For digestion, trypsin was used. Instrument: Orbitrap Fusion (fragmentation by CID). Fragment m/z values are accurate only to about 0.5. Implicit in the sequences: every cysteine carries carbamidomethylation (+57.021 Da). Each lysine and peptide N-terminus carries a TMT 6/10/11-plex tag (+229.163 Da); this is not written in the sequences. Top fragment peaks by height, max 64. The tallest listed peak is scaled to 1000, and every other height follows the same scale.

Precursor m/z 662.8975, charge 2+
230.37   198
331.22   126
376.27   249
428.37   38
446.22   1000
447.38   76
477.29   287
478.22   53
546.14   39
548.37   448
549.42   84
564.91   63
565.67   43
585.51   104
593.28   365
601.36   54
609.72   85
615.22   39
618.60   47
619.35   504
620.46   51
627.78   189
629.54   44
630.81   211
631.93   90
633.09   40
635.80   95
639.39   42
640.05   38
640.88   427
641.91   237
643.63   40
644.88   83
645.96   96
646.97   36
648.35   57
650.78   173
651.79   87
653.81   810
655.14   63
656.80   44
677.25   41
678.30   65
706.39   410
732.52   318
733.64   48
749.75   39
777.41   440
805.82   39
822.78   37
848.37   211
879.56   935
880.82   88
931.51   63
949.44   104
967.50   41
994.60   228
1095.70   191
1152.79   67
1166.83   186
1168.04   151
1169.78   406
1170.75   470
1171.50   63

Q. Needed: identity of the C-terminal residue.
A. The residue is lysine (K).

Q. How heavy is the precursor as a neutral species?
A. 1323.780 Da, calculated as (m/z − 1.00728) × 2.

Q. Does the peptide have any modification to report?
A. No modifications to list.

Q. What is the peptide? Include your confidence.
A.
1) TDFLAATK: 0.99

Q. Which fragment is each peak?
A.
ion	m/z
y1	376.27
y2	477.29
y3	548.37
y4	619.35
y5	732.52
y6	879.56
y7	994.60
b1	331.22
b2	446.22
b3	593.28
b4	706.39
b5	777.41
b6	848.37
b7	949.44
y4-18	601.36
b2-18	428.37
b7-18	931.51
a4	678.30
p-18(2+)	653.81
b2 13C	447.38
y2 13C	478.22
y3 13C	549.42
y4 13C	620.46
y5 13C	733.64

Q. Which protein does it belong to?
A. Small ribosomal subunit protein uS5 (PAPYR_3438, A0ABQ9YN29), residues 261 to 268.

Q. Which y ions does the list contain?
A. y1, y2, y3, y4, y5, y6 and y7.

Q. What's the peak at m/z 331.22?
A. The m/z 331.22 peak is b1, meaning the first residue (T), charge 1+.

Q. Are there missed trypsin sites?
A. None.